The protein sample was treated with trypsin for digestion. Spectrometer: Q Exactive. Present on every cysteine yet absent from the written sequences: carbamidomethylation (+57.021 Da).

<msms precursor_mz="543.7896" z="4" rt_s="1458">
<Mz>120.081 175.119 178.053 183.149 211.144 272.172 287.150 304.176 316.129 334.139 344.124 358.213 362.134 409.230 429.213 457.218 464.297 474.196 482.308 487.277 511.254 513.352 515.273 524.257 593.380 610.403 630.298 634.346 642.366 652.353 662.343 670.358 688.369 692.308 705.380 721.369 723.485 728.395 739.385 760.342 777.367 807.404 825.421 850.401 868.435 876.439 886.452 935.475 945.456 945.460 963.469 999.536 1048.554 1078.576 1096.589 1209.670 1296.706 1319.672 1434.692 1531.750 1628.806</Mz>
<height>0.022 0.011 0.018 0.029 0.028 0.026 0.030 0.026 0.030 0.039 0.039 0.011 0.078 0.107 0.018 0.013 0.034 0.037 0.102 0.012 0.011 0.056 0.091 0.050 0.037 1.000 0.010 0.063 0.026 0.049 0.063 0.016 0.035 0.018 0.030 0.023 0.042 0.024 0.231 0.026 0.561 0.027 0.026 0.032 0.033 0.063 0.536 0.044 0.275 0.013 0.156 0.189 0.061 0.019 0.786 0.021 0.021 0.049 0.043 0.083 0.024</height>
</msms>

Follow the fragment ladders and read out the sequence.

Neutral mass 2171.129 Da (precursor m/z 543.7896, 4+).

y ladder, starting at 19.018 for water plus a proton, read from the C-terminus:
y1 175.119: +156.101 = R
y2 272.172: +97.053 = P
y3 409.230: +137.058 = H
y4 524.257: +115.027 = D
y5 652.353: +128.096 = K
y6 739.385: +87.032 = S
y7 886.452: +147.067 = F
y8 999.536: +113.084 = L/I
y9 1096.589: +97.053 = P
y10 1209.670: +113.081 = L/I
y11 1296.706: +87.036 = S
Gap from the last y ion to MH+: 875.43 = an open gap

b ladder (N-terminus first), start = proton (1.007):
b2 304.176: +303.169 = a gap, perhaps F + R
b4 515.273: +211.097 = a gap, perhaps N + P
b5 662.343: +147.070 = F
b6 777.367: +115.024 = D
b7 876.439: +99.072 = V
b8 963.469: +87.030 = S

These singly charged ions give only part of the sequence: <303.169><211.097>FDVSLPLFSKDHPR. Read L as L or I.

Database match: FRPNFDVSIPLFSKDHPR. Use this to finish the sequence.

303.169: FR, 303.170 by calculation
211.097: PN, 211.096 by calculation
Its calculated mass is 2171.128 Da, and the precursor gives 2171.129.

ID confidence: almost certain, 99%
Peaks accounted for: 175.119 y1, 272.172 y2, 409.230 y3, 524.257 y4, 652.353 y5, 739.385 y6, 886.452 y7, 999.536 y8, 1096.589 y9, 1209.670 y10, 1296.706 y11, 304.176 b2, 515.273 b4, 662.343 b5, 777.367 b6, 876.439 b7, 963.469 b8, 634.346 y5-H2O, 721.369 y6-H2O, 868.435 y7-H2O, 1078.576 y9-H2O, 287.150 b2-NH3, 760.342 b6-NH3, 945.456 b8-H2O, 487.277 a4, 935.475 a8, 183.149 int IP-CO, 211.144 int IP, 358.213 int PLF, 474.196 int PNFD, 688.369 int PLFSKD, 120.081 Imm-F